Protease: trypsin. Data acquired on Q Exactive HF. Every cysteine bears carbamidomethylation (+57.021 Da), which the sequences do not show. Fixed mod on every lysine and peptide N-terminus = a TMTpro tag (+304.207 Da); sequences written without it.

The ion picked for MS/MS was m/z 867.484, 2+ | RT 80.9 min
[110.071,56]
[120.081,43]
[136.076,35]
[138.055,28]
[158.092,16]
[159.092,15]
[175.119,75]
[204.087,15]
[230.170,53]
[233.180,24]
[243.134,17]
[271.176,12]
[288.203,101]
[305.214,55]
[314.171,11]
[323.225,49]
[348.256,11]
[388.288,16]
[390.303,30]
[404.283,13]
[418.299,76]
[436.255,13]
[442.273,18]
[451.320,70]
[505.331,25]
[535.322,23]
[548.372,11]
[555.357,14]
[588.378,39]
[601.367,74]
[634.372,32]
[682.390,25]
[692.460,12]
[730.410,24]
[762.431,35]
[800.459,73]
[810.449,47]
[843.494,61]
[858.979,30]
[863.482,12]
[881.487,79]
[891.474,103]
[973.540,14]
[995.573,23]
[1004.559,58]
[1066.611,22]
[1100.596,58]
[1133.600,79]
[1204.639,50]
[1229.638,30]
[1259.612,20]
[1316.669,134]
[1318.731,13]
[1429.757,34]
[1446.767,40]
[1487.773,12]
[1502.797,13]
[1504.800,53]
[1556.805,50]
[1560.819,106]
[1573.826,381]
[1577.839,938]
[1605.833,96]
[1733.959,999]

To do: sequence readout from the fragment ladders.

For precursor m/z 867.484 and charge 2+: neutral mass 1732.953 Da.

y-ion ladder, read starting at the C-terminus, from H2O plus a proton (19.018):
y1 175.119: +156.101 = R
y2 288.203: +113.084 = L/I
y? 601.367: +313.164 = residues left unassigned
y? 730.410: +129.043 = E
y? 843.494: +113.084 = L/I
y? 1100.596: +257.102 = a gap consistent with A + W, or C(+57.02) + P, or E + Q
y? 1229.638: +129.042 = E
y? 1316.669: +87.031 = S
How far from the last y ion to MH+? 417.29 = L/I with the terminal +304.21

b series, N-terminal residue first, counted from a proton (1.007):
b1 418.299: +417.292 = L/I with the terminal +304.21
b2 505.331: +87.032 = S
b3 634.372: +129.041 = E
b4 762.431: +128.059 = Q
b5 891.474: +129.043 = E
b6 1004.559: +113.085 = L/I
b7 1133.600: +129.041 = E
b8 1204.639: +71.039 = A
b10 1446.767: +242.128 = a gap consistent with E + L/I
From: last b ion; to: whole peptide (MH+ - H2O); difference: 269.18 = a gap consistent with L/I + R

Partial sequence: LSEQELEA<gap 242.128>LR. L stands for leucine or isoleucine, which have the same mass.

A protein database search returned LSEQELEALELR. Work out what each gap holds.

242.128 = LE (calculated 242.127)
The whole peptide comes to 1732.953 Da, against 1732.953 measured.

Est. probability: 99%
Annotated peaks:
| m/z | ion |
|---|---|
| 158.092 | y1-NH3 |
| 175.119 | y1 |
| 271.176 | y2-NH3 |
| 288.203 | y2 |
| 305.214 | whole tag |
| 314.171 | int LEA |
| 390.303 | a1 |
| 418.299 | b1 |
| 505.331 | b2 |
| 601.367 | y5 |
| 634.372 | b3 |
| 730.410 | y6 |
| 762.431 | b4 |
| 843.494 | y7 |
| 863.482 | a5 |
| 891.474 | b5 |
| 1004.559 | b6 |
| 1100.596 | y9 |
| 1133.600 | b7 |
| 1204.639 | b8 |
| 1229.638 | y10 |
| 1316.669 | y11 |
| 1446.767 | b10 |
| 1733.959 | p |